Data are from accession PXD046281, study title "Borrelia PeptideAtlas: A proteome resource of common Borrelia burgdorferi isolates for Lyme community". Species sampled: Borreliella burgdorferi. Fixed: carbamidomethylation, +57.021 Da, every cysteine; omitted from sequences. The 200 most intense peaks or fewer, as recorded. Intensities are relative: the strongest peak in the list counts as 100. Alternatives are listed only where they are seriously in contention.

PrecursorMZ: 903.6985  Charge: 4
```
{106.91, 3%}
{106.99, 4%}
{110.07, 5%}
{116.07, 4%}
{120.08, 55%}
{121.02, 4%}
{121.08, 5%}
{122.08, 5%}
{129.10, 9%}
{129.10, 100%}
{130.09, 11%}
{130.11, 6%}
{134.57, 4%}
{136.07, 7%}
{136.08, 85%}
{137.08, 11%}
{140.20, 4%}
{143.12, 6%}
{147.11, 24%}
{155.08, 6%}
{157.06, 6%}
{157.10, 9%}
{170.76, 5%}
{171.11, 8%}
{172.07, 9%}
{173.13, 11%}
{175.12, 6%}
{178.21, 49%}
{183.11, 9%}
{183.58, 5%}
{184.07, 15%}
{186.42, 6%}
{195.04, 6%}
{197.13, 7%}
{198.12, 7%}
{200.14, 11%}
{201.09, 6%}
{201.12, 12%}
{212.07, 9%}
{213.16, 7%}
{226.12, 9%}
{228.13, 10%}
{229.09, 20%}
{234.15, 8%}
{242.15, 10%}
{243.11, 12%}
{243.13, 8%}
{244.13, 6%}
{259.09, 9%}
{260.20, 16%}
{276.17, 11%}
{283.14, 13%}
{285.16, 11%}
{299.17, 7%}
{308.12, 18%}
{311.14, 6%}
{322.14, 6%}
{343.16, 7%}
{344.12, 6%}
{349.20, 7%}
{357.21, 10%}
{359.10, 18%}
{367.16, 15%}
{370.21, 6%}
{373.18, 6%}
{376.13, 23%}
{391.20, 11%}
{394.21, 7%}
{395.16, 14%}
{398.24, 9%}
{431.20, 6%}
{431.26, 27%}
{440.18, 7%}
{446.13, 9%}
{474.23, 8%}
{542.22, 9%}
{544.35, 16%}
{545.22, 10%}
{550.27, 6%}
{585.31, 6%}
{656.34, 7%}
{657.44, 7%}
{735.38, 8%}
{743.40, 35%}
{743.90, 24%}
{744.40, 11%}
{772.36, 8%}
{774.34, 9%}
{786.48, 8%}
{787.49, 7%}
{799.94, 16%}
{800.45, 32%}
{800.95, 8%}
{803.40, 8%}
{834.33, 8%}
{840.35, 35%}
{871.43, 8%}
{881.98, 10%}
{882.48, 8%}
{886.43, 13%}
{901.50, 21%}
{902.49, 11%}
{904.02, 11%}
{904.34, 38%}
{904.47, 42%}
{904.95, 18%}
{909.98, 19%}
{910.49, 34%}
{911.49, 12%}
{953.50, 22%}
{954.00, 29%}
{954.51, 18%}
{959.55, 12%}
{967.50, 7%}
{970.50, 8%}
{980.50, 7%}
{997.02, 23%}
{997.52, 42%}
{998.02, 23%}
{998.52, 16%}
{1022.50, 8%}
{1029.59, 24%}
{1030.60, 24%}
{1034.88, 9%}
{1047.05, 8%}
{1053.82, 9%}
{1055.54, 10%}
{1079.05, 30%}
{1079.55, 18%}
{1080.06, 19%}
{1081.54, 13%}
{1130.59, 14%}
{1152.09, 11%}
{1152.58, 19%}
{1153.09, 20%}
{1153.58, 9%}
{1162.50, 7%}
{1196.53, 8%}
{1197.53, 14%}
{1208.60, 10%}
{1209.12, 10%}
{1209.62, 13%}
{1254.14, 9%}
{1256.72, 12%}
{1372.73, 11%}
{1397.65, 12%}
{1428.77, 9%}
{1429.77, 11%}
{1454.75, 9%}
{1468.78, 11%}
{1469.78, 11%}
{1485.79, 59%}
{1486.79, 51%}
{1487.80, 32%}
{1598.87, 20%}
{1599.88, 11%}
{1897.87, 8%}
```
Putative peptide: NNM[+15.9949]SLEEFKSIFYSSGYIGGDNLKDEILGNLK
Chance of being right: 0.99
Mods: oxidation on M3; Theoretical neutral mass: 3610.7501 Da; Error: +4.1 ppm; Share of listed intensity explained: 56%; Cleavages seen: 20 of 31; Measured neutral mass: 3610.765 Da; Stretches of unproven order: S4-E7, F8-S10, F12-Y13, G16-Y17, G20-D21, N22-L23, G29-N30
Annotated peaks:
m/z 129.10: y1-H2O
m/z 136.08: Y immonium
m/z 1485.79: y14
m/z 120.08: F immonium
m/z 1486.79: y14 iso1
m/z 997.52: y19++ iso1
m/z 743.40: y14++
m/z 910.49: y17++ iso1
m/z 1487.80: y14 iso2
m/z 954.00: y18++ iso1
m/z 431.26: y4
m/z 743.90: y14++ iso1
m/z 1029.59: y9
m/z 1030.60: y9 iso1
m/z 147.11: y1
m/z 997.02: y19++
m/z 376.13: b3
m/z 998.02: y19++ iso2
m/z 953.50: y18++
m/z 901.50: y8
m/z 1598.87: y15
m/z 229.09: b2
m/z 1153.09: y21++ iso2
m/z 1152.58: y21++ iso1
m/z 909.98: y17++
m/z 954.51: y18++ iso2
m/z 359.10: b3-NH3
m/z 308.12: internal SGY
m/z 799.94: y15++
m/z 998.52: y19++ iso3
m/z 260.20: y2
m/z 544.35: y5
m/z 395.16: internal YSSG
m/z 1256.72: y11
m/z 1599.88: y15 iso1
m/z 1429.77: y13 iso1
m/z 1152.09: y21++
m/z 744.40: y14++ iso2
m/z 285.16: internal LGN
m/z 137.08: Y immonium iso1
m/z 130.09: y1-NH3
m/z 1469.78: y14-NH3 iso1
m/z 902.49: y8 iso1
m/z 1468.78: y14-NH3
m/z 391.20: internal GYIG
m/z 228.13: internal IGG
m/z 357.21: y3-NH3
m/z 1428.77: y13
m/z 1153.58: y21++ iso3
m/z 446.13: b4-NH3
m/z 398.24: internal ILGN
m/z 212.07: b2-NH3
m/z 786.48: y7
m/z 1196.53: b10
m/z 834.33: b7
m/z 343.16: internal DNL
m/z 787.49: y7 iso1
m/z 657.44: y6
m/z 130.11: y1-H2O iso1
m/z 344.12: internal GGDN
m/z 373.18: internal KDE
m/z 121.08: F immonium iso1